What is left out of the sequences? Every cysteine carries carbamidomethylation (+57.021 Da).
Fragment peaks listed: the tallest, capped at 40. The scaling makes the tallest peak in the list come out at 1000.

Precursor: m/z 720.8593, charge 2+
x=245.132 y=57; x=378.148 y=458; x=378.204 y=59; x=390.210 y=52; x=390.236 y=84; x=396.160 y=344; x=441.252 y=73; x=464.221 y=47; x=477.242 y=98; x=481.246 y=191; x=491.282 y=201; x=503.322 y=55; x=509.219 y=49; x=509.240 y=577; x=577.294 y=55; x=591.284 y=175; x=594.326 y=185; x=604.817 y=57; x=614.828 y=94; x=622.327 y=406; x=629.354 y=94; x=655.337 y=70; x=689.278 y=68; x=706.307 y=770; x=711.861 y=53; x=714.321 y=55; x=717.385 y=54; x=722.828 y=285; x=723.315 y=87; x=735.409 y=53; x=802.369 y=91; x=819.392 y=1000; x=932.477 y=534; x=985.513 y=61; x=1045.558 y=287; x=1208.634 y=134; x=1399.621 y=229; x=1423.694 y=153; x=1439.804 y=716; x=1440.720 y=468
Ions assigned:
| m/z | ion |
|---|---|
| 378.148 | b3-H2O |
| 378.204 | int(TYL) |
| 390.210 | y3 |
| 390.236 | int(YLL) |
| 396.160 | b3 |
| 477.242 | y4 |
| 481.246 | a4 |
| 491.282 | int(TYLL) |
| 503.322 | int(YLLI) |
| 509.240 | b4 |
| 591.284 | y5 |
| 604.817 | y10^2 |
| 622.327 | b5 |
| 655.337 | y11^2 |
| 689.278 | y6-NH3 |
| 706.307 | y6 |
| 711.861 | prec-H2O^2 |
| 735.409 | b6 |
| 802.369 | y7-NH3 |
| 819.392 | y7 |
| 932.477 | y8 |
| 1045.558 | y9 |
| 1208.634 | y10 |
| 1440.720 | prec |
Shortlist:
1) MTYLLIDNSNTR (99%)
Molecular formula: C61H101N17O21S; Calculated mass: 1439.7079 Da; Matched intensity: 73%; Protein match: Type III pantothenate kinase (coaX, B2UQS1); Location: 1-12; Species: Akkermansia muciniphila; Measured neutral mass: 1439.704 Da; Order not shown by the fragments: N10-R12

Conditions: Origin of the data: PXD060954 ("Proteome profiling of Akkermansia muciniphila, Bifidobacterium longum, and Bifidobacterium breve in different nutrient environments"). Organism(s): Akkermansia muciniphila ATCC BAA-835. Recorded for this sample: strain: ATCC BAA-835; treatment: monoculture; medium: BHI base medium; material: cell pellet; time: 24 h. The sample was digested using trypsin. The experiment used timsTOF Pro as its mass spectrometer.